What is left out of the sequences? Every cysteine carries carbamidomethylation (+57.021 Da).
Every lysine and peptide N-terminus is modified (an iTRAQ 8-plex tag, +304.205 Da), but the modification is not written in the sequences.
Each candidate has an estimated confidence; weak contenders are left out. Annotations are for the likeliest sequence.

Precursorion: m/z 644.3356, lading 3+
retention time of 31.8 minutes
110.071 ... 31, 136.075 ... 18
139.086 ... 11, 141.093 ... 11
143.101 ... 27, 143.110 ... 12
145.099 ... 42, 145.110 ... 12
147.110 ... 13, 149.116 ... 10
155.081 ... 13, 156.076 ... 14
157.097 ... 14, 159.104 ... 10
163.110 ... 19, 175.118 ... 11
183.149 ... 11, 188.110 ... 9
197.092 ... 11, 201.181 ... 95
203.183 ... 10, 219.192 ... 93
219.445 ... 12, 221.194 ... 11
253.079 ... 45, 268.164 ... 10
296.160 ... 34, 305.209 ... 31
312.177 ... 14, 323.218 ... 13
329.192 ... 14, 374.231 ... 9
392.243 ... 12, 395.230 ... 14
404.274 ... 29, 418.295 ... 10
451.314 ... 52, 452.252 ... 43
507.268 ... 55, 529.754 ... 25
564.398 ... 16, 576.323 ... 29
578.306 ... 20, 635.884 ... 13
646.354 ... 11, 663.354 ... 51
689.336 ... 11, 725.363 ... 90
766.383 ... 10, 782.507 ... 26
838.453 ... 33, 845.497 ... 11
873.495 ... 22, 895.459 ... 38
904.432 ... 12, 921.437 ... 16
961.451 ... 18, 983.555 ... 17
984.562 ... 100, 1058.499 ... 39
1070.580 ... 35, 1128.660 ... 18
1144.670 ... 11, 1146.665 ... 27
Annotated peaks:
mz,ion
156.076,y1
312.177,y2
689.336,y5
904.432,y8
961.451,y9
1058.499,y10
529.754,y10^2
404.274,b1
576.323,b3
663.354,b4
873.495,b6
845.497,a6
110.071,immonium H
136.075,immonium Y
305.209,intact tag
Proposed peptide: VGDSPIPGSGAYVDRH
Estimated confidence: 99%
PTMs: only the fixed ones; Chemical formula: C77[13C]7H131N24[15N]O27; Monoisotopic mass: 1929.9851 Da; Precursor mass error: -0.1 ppm; Bond coverage: 9 of 15; Observed mass: 1929.985 Da; Termini: one end was not made by the enzyme; Residues the ladder does not order: G2-D3, P5-I6, S9-A11, Y12-D14

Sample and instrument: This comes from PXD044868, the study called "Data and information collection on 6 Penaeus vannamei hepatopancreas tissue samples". This sample is of Penaeus vannamei origin. Recorded for this sample: material: hepatopancreas; treatment: white spot syndrome virus infection; time: 12 h post infection. Digestion of the proteins employed trypsin. Acquisition instrument: Q Exactive HF.